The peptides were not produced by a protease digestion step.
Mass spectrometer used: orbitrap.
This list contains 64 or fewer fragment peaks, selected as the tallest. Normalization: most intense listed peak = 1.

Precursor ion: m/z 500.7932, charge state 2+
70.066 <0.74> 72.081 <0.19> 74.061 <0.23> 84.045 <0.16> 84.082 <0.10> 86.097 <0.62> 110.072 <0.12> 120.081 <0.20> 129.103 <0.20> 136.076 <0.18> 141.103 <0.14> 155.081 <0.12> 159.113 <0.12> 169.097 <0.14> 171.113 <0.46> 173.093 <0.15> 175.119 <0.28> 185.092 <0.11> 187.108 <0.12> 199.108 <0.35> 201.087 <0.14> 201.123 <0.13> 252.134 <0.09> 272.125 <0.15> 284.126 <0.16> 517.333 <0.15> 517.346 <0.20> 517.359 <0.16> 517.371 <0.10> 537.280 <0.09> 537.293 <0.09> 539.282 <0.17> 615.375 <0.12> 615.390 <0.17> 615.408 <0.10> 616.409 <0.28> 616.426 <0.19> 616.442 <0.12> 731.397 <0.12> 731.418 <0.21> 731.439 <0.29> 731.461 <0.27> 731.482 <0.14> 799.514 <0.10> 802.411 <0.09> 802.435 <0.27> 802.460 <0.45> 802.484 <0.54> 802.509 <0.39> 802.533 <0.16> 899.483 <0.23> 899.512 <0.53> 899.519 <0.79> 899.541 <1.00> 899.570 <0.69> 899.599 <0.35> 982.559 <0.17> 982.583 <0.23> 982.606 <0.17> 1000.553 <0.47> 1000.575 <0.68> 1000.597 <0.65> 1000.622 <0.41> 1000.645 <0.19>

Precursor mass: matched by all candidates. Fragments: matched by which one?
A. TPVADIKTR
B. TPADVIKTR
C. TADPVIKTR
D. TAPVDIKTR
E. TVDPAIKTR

B
Looking at matched b and y ions, we get 5 for A, 7 for B, 5 for C, 5 for D and 4 for E.

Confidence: 99%
Fragment ions: 70.066 (imm. P); 72.081 (imm. V); 74.061 (a1); 84.082 (imm. K-NH3); 86.097 (imm. L/I); 171.113 (a2); 175.119 (y1); 199.108 (b2); 252.134 (b3-H2O); 284.126 (internal PAD); 517.346 (y4); 616.409 (y5); 731.439 (y6); 802.484 (y7); 899.541 (y8); 1000.575 (parent)